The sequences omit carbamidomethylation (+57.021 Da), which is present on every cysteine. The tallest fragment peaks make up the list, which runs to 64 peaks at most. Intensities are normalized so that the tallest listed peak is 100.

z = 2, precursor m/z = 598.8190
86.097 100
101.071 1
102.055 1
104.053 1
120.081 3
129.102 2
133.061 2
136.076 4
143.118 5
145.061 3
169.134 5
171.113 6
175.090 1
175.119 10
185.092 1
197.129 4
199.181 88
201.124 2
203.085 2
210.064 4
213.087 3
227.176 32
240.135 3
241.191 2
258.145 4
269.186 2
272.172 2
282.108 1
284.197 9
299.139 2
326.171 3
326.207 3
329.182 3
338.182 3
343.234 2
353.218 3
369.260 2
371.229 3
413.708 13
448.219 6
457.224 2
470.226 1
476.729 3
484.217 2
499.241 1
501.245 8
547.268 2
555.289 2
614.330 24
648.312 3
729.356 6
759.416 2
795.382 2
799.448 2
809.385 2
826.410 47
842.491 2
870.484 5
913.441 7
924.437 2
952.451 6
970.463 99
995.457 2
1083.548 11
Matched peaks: 175.119 y1, 338.182 y2, 501.245 y3, 614.330 y4, 729.356 y5, 826.410 y6, 413.708 y6++, 913.441 y7, 457.224 y7++, 970.463 y8, 1083.548 y9, 227.176 b2, 284.197 b3, 371.229 b4, 484.217 y3-NH3, 809.385 y6-NH3, 448.219 y7-H2O++, 952.451 y8-H2O, 476.729 y8-H2O++, 353.218 b4-H2O, 199.181 a2, 343.234 a4, 143.118 int LG-CO, 145.061 int GS, 171.113 int LG, 185.092 int SP, 213.087 int PD, 240.135 int LGS-H2O, 258.145 int LGS, 326.171 int PDI, 86.097 immonium L/I, 136.076 immonium Y
Peptide: LLGSPDIYYR, probability 99%
Mods: none
Theoretical neutral mass: 1195.6237 Da
Mass error: -0.2 ppm
Explained intensity: 88%
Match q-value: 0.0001
From protein: Glycogen operon protein GlgX (glgX, P72691)
Location: 439-448
Organism: Synechocystis sp.
Measured neutral mass: 1195.623 Da
Residues the ladder does not order: none

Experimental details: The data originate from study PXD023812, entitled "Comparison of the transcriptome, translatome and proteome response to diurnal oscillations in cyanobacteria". The origin of the sample is Synechocystis sp. PCC 6803 substr. GT-I. Sample conditions: strain: PCC 6803 substrain GT-I; material: cells; medium: BG-11; setting: turbidostat photobioreactor, artificial day-night light regime, 7% CO2. Proteins were subjected to digestion with trypsin. The mass spectrometer used was Q Exactive HF, with HCD as the fragmentation method.